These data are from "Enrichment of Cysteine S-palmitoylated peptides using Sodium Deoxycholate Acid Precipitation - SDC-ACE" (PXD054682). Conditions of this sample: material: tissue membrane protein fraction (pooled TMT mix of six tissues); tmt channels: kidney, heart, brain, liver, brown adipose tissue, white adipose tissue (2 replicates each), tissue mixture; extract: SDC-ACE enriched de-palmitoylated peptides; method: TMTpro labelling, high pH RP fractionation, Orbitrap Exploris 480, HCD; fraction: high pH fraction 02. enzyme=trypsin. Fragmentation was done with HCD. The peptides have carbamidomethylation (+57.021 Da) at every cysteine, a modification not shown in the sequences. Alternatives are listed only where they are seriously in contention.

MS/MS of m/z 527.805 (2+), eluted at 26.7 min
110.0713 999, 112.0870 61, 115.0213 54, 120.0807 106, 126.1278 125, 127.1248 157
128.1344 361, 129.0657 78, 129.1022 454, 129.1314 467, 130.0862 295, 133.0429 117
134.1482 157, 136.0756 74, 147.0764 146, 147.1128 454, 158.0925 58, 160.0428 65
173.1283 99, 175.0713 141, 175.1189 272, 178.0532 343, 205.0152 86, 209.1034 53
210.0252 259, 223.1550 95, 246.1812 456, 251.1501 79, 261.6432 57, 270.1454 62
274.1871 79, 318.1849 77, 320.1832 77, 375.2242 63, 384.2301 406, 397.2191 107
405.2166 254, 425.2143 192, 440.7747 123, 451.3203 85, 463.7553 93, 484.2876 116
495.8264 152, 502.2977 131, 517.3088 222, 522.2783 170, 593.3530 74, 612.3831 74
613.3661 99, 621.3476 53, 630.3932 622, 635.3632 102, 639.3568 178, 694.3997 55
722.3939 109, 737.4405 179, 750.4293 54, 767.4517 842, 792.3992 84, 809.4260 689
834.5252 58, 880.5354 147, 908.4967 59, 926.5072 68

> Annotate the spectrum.
  147.1128 y1 +K
  246.1812 y2 +V
  517.3088 y4 +RD
  630.3932 y5 +I
  767.4517 y6 +H
  384.2301 y6(2+)
  880.5354 y7 +L
  440.7747 y7(2+)
  484.2876 y8(2+) +S
  175.0713 b2 +SS
  425.2143 b4 +LH
  694.3997 b6 +IR
  809.4260 b7 +D
  405.2166 b7(2+)
  908.4967 b8 +V
  129.1022 y1-18
  130.0862 y1-17
  612.3831 y5-18
  613.3661 y5-17
  750.4293 y6-17
  375.2242 y6-18(2+)
  270.1454 b3-18
  792.3992 b7-17
  147.0764 a2
  397.2191 a4
  223.1550 int(LH-28)
  251.1501 int(LH)
  522.2783 int(HIRD)
  110.0713 Imm-H
  112.0870 Imm-R-17

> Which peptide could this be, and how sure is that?
#1 SSLHIRDVK (99%)

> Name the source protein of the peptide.
Neural cell adhesion molecule 2 (Ncam2, O35136, Mus musculus), residues 363 to 371.